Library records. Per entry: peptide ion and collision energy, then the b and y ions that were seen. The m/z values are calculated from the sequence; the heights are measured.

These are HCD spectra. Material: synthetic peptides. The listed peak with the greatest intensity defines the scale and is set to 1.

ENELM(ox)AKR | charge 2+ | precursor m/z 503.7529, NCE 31
<p m="175.119" h="1.00"/> [y1] <p m="521.286" h="1.00"/> [y4] <p m="374.251" h="0.80"/> [y3]
<p m="634.370" h="0.73"/> [y5] <p m="763.413" h="0.67"/> [y6] <p m="439.232" h="0.48"/> [y7++]
<p m="244.093" h="0.40"/> [b2] <p m="317.689" h="0.38"/> [y5++] <p m="373.135" h="0.33"/> [b3]
<p m="303.214" h="0.24"/> [y2] <p m="382.210" h="0.11"/> [y6++]

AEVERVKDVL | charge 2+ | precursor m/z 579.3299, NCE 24
<p m="513.783" h="1.00"/> [b9++] <p m="464.248" h="0.42"/> [b8++] <p m="201.087" h="0.28"/> [b2]
<p m="479.290" h="0.25"/> [y8++] <p m="812.462" h="0.17"/> [b7] <p m="231.170" h="0.16"/> [y2]
<p m="927.489" h="0.13"/> [b8] <p m="957.573" h="0.09"/> [y8] <p m="684.367" h="0.08"/> [b6]
<p m="543.811" h="0.06"/> [y9++] <p m="300.155" h="0.05"/> [b3] <p m="474.292" h="0.05"/> [y4]
<p m="858.504" h="0.05"/> [y7] <p m="346.197" h="0.04"/> [y3] <p m="585.299" h="0.04"/> [b5]
<p m="729.462" h="0.04"/> [y6] <p m="132.102" h="0.03"/> [y1] <p m="406.735" h="0.03"/> [b7++]
<p m="429.198" h="0.02"/> [b4] <p m="573.361" h="0.02"/> [y5] <p m="1026.558" h="0.02"/> [b9]

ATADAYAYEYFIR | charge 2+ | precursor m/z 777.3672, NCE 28
<p m="961.478" h="1.00"/> [y7] <p m="1124.541" h="0.81"/> [y8] <p m="890.441" h="0.72"/> [y6]
<p m="1195.578" h="0.29"/> [y9] <p m="359.156" h="0.28"/> [b4] <p m="1310.605" h="0.28"/> [y10]
<p m="727.377" h="0.26"/> [y5] <p m="173.092" h="0.25"/> [b2] <p m="598.335" h="0.22"/> [y4]
<p m="430.193" h="0.20"/> [b5] <p m="1381.642" h="0.19"/> [y11] <p m="435.271" h="0.12"/> [y3]
<p m="593.257" h="0.11"/> [b6] <p m="175.119" h="0.10"/> [y1] <p m="288.203" h="0.07"/> [y2]
<p m="664.294" h="0.05"/> [b7] <p m="244.129" h="0.04"/> [b3] <p m="562.774" h="0.02"/> [y8++]
<p m="956.400" h="0.01"/> [b9]

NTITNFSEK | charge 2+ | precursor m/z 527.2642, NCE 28
<p m="725.346" h="1.00"/> [y6] <p m="838.430" h="0.74"/> [y7] <p m="216.098" h="0.32"/> [b2]
<p m="147.113" h="0.17"/> [y1] <p m="624.299" h="0.17"/> [y5] <p m="510.256" h="0.12"/> [y4]
<p m="363.187" h="0.08"/> [y3] <p m="329.182" h="0.06"/> [b3] <p m="939.478" h="0.06"/> [y8]
<p m="276.155" h="0.04"/> [y2] <p m="430.230" h="0.01"/> [b4]

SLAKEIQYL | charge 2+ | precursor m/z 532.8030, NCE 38
<p m="529.298" h="1.00"/> [b5] <p m="132.102" h="0.89"/> [y1] <p m="201.123" h="0.86"/> [b2]
<p m="295.165" h="0.84"/> [y2] <p m="642.382" h="0.67"/> [b6] <p m="770.441" h="0.27"/> [b7]
<p m="400.255" h="0.23"/> [b4] <p m="272.160" h="0.19"/> [b3] <p m="864.483" h="0.09"/> [y7]
<p m="793.445" h="0.05"/> [y6] <p m="933.504" h="0.04"/> [b8] <p m="423.224" h="0.03"/> [y3]
<p m="265.153" h="0.02"/> [b5++] <p m="321.695" h="0.02"/> [b6++]

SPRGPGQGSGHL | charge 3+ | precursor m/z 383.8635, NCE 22
<p m="470.236" h="1.00"/> [y5] <p m="552.289" h="0.29"/> [b6] <p m="531.776" h="0.27"/> [y11++]
<p m="340.677" h="0.21"/> [b7++] <p m="483.249" h="0.16"/> [y10++] <p m="413.214" h="0.14"/> [y4]
<p m="655.316" h="0.13"/> [y7] <p m="398.215" h="0.11"/> [b4] <p m="509.744" h="0.10"/> [b11++]
<p m="299.651" h="0.08"/> [y6++] <p m="326.182" h="0.08"/> [y3] <p m="248.137" h="0.07"/> [b5++]
<p m="276.648" h="0.07"/> [b6++] <p m="680.347" h="0.06"/> [b7] <p m="235.622" h="0.05"/> [y5++]
<p m="269.161" h="0.05"/> [y2] <p m="132.102" h="0.04"/> [y1] <p m="369.188" h="0.04"/> [b8++]
<p m="598.294" h="0.04"/> [y6] <p m="185.092" h="0.03"/> [b2] <p m="207.111" h="0.02"/> [y4++]
<p m="376.688" h="0.02"/> [y8++] <p m="405.199" h="0.02"/> [y9++] <p m="199.611" h="0.01"/> [b4++]
<p m="412.704" h="0.01"/> [b9++]

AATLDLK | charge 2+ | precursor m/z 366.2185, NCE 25
<p m="589.356" h="1.00"/> [y5] <p m="260.197" h="0.45"/> [y2] <p m="357.213" h="0.40"/> [b4]
<p m="143.081" h="0.34"/> [b2] <p m="660.393" h="0.25"/> [y6] <p m="488.308" h="0.20"/> [y4]
<p m="375.224" h="0.17"/> [y3] <p m="147.113" h="0.09"/> [y1] <p m="295.181" h="0.07"/> [y5++]
<p m="244.129" h="0.04"/> [b3] <p m="330.700" h="0.02"/> [y6++]

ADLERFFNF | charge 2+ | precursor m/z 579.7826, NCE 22
<p m="879.436" h="1.00"/> [b7] <p m="993.479" h="0.79"/> [b8] <p m="166.086" h="0.59"/> [y1]
<p m="280.129" h="0.54"/> [y2] <p m="497.243" h="0.43"/> [b8++] <p m="859.410" h="0.33"/> [y6]
<p m="486.751" h="0.32"/> [y7++] <p m="972.494" h="0.31"/> [y7] <p m="732.367" h="0.26"/> [b6]
<p m="730.367" h="0.23"/> [y5] <p m="187.071" h="0.20"/> [b2] <p m="300.155" h="0.12"/> [b3]
<p m="585.299" h="0.12"/> [b5] <p m="427.198" h="0.08"/> [y3] <p m="1087.521" h="0.06"/> [y8]
<p m="440.222" h="0.05"/> [b7++] <p m="429.198" h="0.04"/> [b4]

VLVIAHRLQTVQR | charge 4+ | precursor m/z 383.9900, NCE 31
<p m="554.820" h="1.00"/> [y9++] <p m="611.362" h="0.94"/> [y10++] <p m="519.302" h="0.26"/> [y8++]
<p m="213.160" h="0.16"/> [b2] <p m="660.897" h="0.14"/> [y11++] <p m="407.911" h="0.08"/> [y10+++]
<p m="175.119" h="0.07"/> [y1] <p m="370.216" h="0.07"/> [y9+++] <p m="346.537" h="0.06"/> [y8+++]
<p m="450.772" h="0.06"/> [y7++] <p m="440.933" h="0.04"/> [y11+++] <p m="303.178" h="0.03"/> [y2]
<p m="503.294" h="0.03"/> [y4] <p m="744.436" h="0.03"/> [y6] <p m="402.246" h="0.02"/> [y3]
<p m="478.628" h="0.02"/> [y12+++] <p m="631.352" h="0.02"/> [y5]

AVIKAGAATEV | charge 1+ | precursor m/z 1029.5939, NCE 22
<p m="912.515" h="1.00"/> [b10] <p m="682.425" h="0.74"/> [b8] <p m="783.472" h="0.60"/> [b9]
<p m="611.388" h="0.50"/> [b7] <p m="483.329" h="0.49"/> [b5] <p m="746.404" h="0.40"/> [y8]
<p m="540.350" h="0.19"/> [b6] <p m="618.309" h="0.15"/> [y7] <p m="859.488" h="0.14"/> [y9]
<p m="412.292" h="0.12"/> [b4] <p m="284.197" h="0.10"/> [b3]

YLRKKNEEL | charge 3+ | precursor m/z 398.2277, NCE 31
<p m="132.102" h="1.00"/> [y1] <p m="531.291" h="0.61"/> [b8++] <p m="466.769" h="0.50"/> [b7++]
<p m="458.764" h="0.35"/> [y7++] <p m="515.306" h="0.29"/> [y8++] <p m="402.248" h="0.28"/> [b6++]
<p m="561.351" h="0.26"/> [b4] <p m="433.256" h="0.24"/> [b3] <p m="689.446" h="0.24"/> [b5]
<p m="277.155" h="0.11"/> [b2] <p m="803.489" h="0.08"/> [b6] <p m="217.132" h="0.03"/> [b3++]

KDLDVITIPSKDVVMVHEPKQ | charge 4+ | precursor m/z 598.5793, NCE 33
<p m="747.393" h="1.00"/> [y13++] <p m="147.076" h="0.87"/> [y1] <p m="372.224" h="0.85"/> [y3]
<p m="498.598" h="0.75"/> [y13+++] <p m="571.309" h="0.49"/> [b5] <p m="785.440" h="0.42"/> [b7]
<p m="319.666" h="0.30"/> [y5++] <p m="638.326" h="0.28"/> [y5] <p m="684.393" h="0.28"/> [b6]
<p m="393.224" h="0.21"/> [b7++] <p m="698.866" h="0.17"/> [y12++] <p m="244.129" h="0.15"/> [b2]
<p m="501.267" h="0.15"/> [y4] <p m="655.350" h="0.15"/> [y11++] <p m="898.524" h="0.15"/> [b8]
<p m="275.171" h="0.13"/> [y2] <p m="472.240" h="0.13"/> [b4] <p m="737.394" h="0.11"/> [y6]
<p m="868.435" h="0.11"/> [y7] <p m="357.213" h="0.09"/> [b3] <p m="484.255" h="0.08"/> [y8++]
<p m="591.303" h="0.08"/> [y10++] <p m="663.369" h="0.08"/> [b12++] <p m="803.935" h="0.08"/> [y14++]
<p m="854.459" h="0.08"/> [y15++] <p m="967.503" h="0.08"/> [y8] <p m="369.201" h="0.06"/> [y6++]
<p m="712.903" h="0.06"/> [b13++] <p m="342.700" h="0.04"/> [b6++] <p m="434.721" h="0.04"/> [y7++]
<p m="536.292" h="0.04"/> [y14+++] <p m="585.330" h="0.04"/> [b16+++] <p m="674.031" h="0.04"/> [b18+++]
<p m="749.080" h="0.04"/> [b20+++] <p m="755.072" h="0.04"/> [y20+++] <p m="762.438" h="0.04"/> [b14++]
<p m="911.001" h="0.04"/> [y16++] <p m="1066.571" h="0.04"/> [y9] <p m="1181.598" h="0.04"/> [y10]
<p m="466.247" h="0.02"/> [y12+++] <p m="533.789" h="0.02"/> [y9++]